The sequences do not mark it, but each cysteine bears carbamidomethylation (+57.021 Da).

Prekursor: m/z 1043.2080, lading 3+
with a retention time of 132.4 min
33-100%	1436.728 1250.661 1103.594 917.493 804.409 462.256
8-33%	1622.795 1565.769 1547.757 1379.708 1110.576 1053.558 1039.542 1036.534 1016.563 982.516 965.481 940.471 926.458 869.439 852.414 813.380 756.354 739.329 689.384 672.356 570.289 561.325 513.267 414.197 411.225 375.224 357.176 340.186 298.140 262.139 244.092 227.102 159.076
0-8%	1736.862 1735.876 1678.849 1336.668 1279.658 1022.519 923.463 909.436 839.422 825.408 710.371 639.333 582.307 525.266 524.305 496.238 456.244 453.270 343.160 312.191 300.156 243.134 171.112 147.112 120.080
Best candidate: unidentified
Observed mass: 3126.602 Da

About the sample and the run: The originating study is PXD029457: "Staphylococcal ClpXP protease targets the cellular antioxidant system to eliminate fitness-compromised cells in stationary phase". Origin (species): Staphylococcus aureus. Proteins were cut into peptides with trypsin. Data acquired on Orbitrap Fusion Lumos.